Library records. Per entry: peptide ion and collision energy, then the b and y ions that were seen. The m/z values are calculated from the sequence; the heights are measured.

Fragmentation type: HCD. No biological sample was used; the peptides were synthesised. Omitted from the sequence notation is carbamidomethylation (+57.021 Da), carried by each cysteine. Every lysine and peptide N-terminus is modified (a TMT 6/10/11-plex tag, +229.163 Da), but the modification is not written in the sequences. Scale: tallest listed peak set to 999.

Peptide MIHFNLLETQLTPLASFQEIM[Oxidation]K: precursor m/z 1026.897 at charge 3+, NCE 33
361.211 43 b1
376.276 391 y1
379.715 43 b4^2
436.736 608 b5^2
474.295 87 b2
493.278 999 b6^2
523.311 261 y2
549.820 434 b7^2
611.354 174 b3
614.341 869 b8^2
636.395 217 y3
656.363 478 y9^2
664.865 478 b9^2
704.889 304 y10^2
728.895 739 b10^2
755.413 87 y11^2
758.422 174 b4
765.438 217 y4
785.437 391 b11^2
835.961 217 b12^2
872.465 130 b5
884.487 43 b13^2
893.496 217 y5
976.547 130 b15^2
985.549 217 b6
1040.565 130 y6
1098.633 261 b7
1127.597 304 y7
1198.634 87 y8
1227.676 174 b8
1328.723 43 b9
1408.771 434 y10
1456.782 43 b10
1509.818 87 y11

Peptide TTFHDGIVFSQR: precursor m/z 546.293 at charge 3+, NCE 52
175.119 370 y1
303.178 60 y2
331.218 559 b1
358.700 120 b4^2
390.210 100 y3
416.214 240 b5^2
432.266 999 b2
444.724 100 b6^2
537.278 130 y4
579.334 609 b3
636.346 90 y5
806.452 60 y7
831.420 20 b5
921.479 20 y8

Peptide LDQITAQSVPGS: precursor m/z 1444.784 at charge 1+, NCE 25
343.254 20 b1
458.281 110 b2
586.340 60 b3
699.424 190 b4
800.472 130 b5
871.509 200 b6
999.567 300 b7
1086.599 350 b8
1185.668 999 b9
1282.720 10 b10
1339.742 40 b11

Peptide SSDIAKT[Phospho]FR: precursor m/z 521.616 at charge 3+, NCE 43
175.119 480 y1
317.202 80 b1
322.187 200 y2
404.234 70 b2
519.261 999 b3
522.794 20 y6^2
530.824 130 b6^2
632.345 250 b4
703.382 110 b5

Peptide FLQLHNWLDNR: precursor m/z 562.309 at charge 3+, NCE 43
175.119 300 y1
289.162 869 y2
377.239 450 b1
404.189 80 y3
434.766 70 b5^2
477.731 20 y7^2
490.323 579 b2
491.787 80 b6^2
517.273 100 y4
618.381 999 b3
703.352 140 y5
731.465 330 b4
817.395 190 y6
868.524 20 b5
954.454 40 y7

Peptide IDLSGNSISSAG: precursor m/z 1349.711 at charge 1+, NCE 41
343.254 170 b1
458.281 999 b2
571.365 170 b3
658.397 140 b4
715.419 90 b5
829.462 170 b6
916.494 70 b7

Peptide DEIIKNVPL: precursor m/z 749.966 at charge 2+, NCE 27
229.155 60 y2
345.197 20 b1
474.240 20 b2
529.337 30 b5^2
586.358 90 b6^2
587.324 20 b3
635.892 999 b7^2
684.419 30 b8^2
700.408 20 b4
799.524 20 y5
912.608 10 y6
1154.735 10 y8
1270.777 30 b7

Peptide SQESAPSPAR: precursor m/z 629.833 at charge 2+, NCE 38
175.119 959 y1
317.202 320 b1
343.209 160 y3
445.261 210 b2
527.294 370 y5
574.303 490 b3
598.331 160 y6
661.335 490 b4
685.363 549 y7
732.373 999 b5
814.405 190 y8
916.457 709 b7
942.464 200 y9
1084.547 250 b9

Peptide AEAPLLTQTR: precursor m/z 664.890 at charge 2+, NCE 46
175.119 969 y1
276.167 100 y2
301.207 729 b1
430.250 759 b2
501.287 999 b3
505.273 90 y4
598.340 270 b4
618.357 70 y5
711.424 490 b5
731.441 30 y6
824.508 90 b6
828.494 110 y7
899.531 130 y8
925.556 10 b7
1028.573 30 y9

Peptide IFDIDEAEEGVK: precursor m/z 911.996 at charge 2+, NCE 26
343.254 666 b1
376.276 333 y1
532.366 333 y3
605.350 999 b3
833.461 666 b5
990.531 333 y7
1218.641 666 y9

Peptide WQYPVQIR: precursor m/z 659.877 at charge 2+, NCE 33
175.119 999 y1
288.203 100 y2
306.695 10 y5^2
416.250 739 b1
452.256 80 y7^2
515.330 30 y4
544.308 799 b2
612.383 569 y5
707.371 989 b3
775.446 390 y6
804.424 50 b4
903.505 889 y7
1031.551 330 b6
1144.635 160 b7

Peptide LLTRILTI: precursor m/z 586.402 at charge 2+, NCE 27
132.102 70 y1
233.150 639 y2
343.254 509 b1
346.234 90 y3
357.247 420 b4^2
413.789 170 b5^2
456.338 190 b2
470.331 440 b6^2
520.855 999 b7^2
557.386 100 b3
716.466 110 y6
829.551 310 y7